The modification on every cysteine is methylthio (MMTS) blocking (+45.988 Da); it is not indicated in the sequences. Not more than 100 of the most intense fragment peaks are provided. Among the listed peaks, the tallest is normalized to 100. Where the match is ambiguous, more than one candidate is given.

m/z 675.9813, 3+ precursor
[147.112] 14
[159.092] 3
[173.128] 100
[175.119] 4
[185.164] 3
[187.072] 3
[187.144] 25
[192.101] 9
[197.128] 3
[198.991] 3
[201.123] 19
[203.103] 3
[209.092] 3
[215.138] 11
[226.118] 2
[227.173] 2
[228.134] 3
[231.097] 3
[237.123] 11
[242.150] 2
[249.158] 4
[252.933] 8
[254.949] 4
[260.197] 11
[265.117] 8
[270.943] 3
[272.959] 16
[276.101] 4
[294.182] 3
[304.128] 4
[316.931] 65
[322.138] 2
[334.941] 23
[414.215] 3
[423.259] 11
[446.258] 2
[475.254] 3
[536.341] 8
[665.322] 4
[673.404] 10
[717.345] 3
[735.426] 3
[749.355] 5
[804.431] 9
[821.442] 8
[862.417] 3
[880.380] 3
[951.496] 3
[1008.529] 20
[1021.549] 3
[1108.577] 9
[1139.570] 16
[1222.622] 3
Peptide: SIYTGM[+15.9949]AM[+15.9949]MGFMHLYLK, good
PTMs: oxidation on M6 and oxidation on M8
Molecular formula: C91H140N20O24S4
Backbone bonds with an ion: 10 of 16
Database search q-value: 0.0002
Order not fixed by the main ion series: S1-I2, Y3-M8
Matched peaks:
147.112 y1+
173.128 a2+
201.123 b2+
237.123 internal YT-CO
260.197 y2+
265.117 internal YT
276.101 internal GM[+15.9949]A
304.128 internal YTG-H2O
322.138 internal YTG
414.215 internal HLY
423.259 y3+
536.341 y4+
673.404 y5+
804.431 y6+
951.496 y7+
1008.529 y8+
1139.570 y9+

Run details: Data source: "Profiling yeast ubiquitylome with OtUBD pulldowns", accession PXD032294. The origin of the sample is Saccharomyces cerevisiae. Experimental condition: material: whole cell lysate, affinity pulldown eluate; medium: YPD; time: mid-exponential phase. Digestion protease: trypsin. Recorded on Q Exactive.